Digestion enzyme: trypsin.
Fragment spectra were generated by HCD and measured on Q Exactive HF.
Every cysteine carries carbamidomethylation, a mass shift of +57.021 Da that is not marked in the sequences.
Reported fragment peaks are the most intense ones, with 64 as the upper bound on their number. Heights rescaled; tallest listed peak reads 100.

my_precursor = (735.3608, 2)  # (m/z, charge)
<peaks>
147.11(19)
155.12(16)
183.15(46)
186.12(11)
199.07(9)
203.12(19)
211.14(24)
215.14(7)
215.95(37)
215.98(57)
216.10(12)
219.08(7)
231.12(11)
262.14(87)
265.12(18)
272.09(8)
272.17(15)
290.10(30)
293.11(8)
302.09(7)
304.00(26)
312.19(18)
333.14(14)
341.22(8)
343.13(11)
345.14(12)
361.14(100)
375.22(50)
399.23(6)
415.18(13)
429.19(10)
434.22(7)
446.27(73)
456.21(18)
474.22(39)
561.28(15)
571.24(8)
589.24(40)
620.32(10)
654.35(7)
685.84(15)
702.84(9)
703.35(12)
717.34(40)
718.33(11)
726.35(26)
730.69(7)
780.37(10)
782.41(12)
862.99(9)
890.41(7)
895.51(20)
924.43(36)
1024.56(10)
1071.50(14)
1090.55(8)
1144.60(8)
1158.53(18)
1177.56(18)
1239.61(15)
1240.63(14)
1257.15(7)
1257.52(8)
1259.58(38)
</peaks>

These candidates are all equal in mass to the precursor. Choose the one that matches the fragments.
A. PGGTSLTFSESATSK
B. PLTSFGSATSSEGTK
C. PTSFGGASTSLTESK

B, peptide PLTSFGSATSSEGTK. Compare the matched b and y ions: 1 for A, 9 for B and 1 for C.

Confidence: 0.99
Ions assigned: y1 147.11, a2 183.15, b2 211.14, int. GSA 216.10, b3 312.19, int. SSEG 361.14, y4 434.22, prec-H2O²⁺ 726.35, y8 780.37, y10 924.43, y11 1071.50, y12 1158.53, y13 1259.58